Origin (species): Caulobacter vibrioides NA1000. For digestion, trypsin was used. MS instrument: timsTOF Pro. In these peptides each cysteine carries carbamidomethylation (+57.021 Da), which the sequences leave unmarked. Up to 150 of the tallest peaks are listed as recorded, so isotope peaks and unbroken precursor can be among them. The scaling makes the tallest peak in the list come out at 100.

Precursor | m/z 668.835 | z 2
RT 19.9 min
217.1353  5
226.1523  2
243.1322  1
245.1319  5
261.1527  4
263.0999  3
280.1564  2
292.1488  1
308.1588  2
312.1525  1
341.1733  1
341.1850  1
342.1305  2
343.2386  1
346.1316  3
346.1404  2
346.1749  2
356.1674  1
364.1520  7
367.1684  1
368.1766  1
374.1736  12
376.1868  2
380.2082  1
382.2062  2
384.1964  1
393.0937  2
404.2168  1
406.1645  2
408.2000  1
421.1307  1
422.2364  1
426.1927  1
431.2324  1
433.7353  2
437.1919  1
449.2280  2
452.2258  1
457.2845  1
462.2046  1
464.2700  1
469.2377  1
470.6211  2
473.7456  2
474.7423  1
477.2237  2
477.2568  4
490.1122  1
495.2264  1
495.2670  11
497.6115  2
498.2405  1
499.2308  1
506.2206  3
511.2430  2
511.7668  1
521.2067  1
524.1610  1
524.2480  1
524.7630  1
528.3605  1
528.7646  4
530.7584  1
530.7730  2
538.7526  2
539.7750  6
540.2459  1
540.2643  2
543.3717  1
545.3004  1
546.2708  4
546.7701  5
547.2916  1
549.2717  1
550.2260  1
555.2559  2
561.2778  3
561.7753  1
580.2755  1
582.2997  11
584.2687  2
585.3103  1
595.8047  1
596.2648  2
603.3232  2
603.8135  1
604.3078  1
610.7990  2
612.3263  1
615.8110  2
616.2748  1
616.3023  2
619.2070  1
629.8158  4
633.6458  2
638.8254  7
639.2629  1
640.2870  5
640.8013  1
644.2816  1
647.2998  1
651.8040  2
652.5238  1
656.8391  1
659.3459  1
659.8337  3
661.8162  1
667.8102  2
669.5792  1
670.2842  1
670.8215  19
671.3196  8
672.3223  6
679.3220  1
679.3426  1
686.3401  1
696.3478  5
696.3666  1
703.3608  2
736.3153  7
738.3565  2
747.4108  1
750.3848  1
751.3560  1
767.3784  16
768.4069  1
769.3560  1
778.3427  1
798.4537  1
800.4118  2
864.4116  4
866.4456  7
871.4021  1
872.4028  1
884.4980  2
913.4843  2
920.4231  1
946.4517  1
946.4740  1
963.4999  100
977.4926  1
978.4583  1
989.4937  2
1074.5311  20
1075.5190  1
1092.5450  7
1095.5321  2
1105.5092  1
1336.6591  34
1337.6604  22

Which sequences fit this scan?
  MLEPVANSPHGGK, probability 99%

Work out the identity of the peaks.
261.1527 is y3+ | 495.2670 is y5+ | 582.2997 is y6+ | 696.3478 is y7+ | 767.3784 is y8+ | 384.1964 is y8++ | 866.4456 is y9+ | 963.4999 is y10+ | 1092.5450 is y11+ | 546.7701 is y11++ | 603.3232 is y12++ | 245.1319 is b2+ | 374.1736 is b3+ | 679.3220 is y7-NH3+ | 946.4740 is y10-NH3+ | 473.7456 is y10-NH3++ | 1074.5311 is y11-H2O+ | 1075.5190 is y11-NH3+ | 356.1674 is b3-H2O+ | 738.3565 is b7-NH3+ | 217.1353 is a2+ | 346.1749 is a3+ | 659.8337 is precursor-H2O++ | 1336.6591 is precursor+ | 243.1322 is int(LE) | 382.2062 is int(PVAN) | 469.2377 is int(PVANS) | 1337.6604 is precursor+ 13C

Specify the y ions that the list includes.
y3, y5, y6, y7, y8, y9, y10, y11 and y12.

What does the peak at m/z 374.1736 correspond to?
The peak at m/z 374.1736 is b3+: the first 3 residues (MLE), charge 1+.

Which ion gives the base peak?
The peak at m/z 963.4999 is assigned to y10+, which represents the last 10 residues (PVANSPHGGK), charge 1+.